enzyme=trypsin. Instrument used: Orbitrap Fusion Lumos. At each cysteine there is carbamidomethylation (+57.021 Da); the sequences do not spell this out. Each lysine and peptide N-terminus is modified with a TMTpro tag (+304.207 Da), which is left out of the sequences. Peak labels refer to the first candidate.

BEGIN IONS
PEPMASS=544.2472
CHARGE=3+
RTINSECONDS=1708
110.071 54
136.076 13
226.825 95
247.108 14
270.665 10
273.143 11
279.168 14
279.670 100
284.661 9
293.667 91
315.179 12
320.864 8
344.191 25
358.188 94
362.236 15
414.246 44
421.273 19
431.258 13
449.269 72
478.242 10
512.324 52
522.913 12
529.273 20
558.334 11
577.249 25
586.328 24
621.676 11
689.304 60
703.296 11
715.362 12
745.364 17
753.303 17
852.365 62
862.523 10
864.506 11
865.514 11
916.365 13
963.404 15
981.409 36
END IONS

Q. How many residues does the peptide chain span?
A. 11 residues in total.

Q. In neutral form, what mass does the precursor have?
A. Mass (neutral) 1629.720 Da, computed as (m/z − 1.00728) × 3.

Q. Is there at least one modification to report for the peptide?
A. Yes, report oxidation on M9.

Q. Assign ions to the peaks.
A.
- 478.24: y4
- 753.30: y6 +CD
- 916.37: y7 +Y
- 362.24: b1 +G
- 449.27: b2 +S
- 586.33: b3 +H
- 293.67: b3^2+
- 358.19: b4^2+ +E
- 577.25: b7^2+ +YCD
- 315.18: y3-CH4SO
- 414.25: y4-CH4SO
- 529.27: y5-CH4SO
- 689.30: y6-CH4SO
- 852.37: y7-CH4SO
- 981.41: y8-CH4SO
- 431.26: b2-H2O
- 284.66: b3-H2O^2+
- 421.27: a2
- 558.33: a3
- 522.91: precursor-CH4SO^3+
- 110.07: imm(H)
- 136.08: imm(Y)

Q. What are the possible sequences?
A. GSHEYCDVM[Oxidation]GR
Reliability: confident, 99%

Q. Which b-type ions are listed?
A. b1, b2, b3, b4 and b7.

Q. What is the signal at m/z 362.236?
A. Peak at m/z 362.236, assigned b1: the first residue (G), charge 1+.